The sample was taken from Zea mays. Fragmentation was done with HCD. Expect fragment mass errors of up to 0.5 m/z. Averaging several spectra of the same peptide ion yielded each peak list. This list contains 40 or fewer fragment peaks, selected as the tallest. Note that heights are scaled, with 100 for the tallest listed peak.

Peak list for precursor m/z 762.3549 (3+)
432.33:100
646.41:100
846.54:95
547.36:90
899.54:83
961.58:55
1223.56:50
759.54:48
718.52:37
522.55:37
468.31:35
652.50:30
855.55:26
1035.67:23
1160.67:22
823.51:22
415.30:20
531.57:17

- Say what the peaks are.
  {"415.30": "y3-NH3", "432.33": "y3", "468.31": "b4", "531.57": "b9^2", "547.36": "y4", "646.41": "y5", "652.50": "b6-H2O", "759.54": "y6", "846.54": "y7", "899.54": "b8", "961.58": "y8", "1223.56": "y10"}

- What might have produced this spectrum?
  RPVDTTQTYM(ox)DDSLVDWAR
Match probability: 99%
Other contenders: none

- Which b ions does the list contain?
  b4, b8 and b9.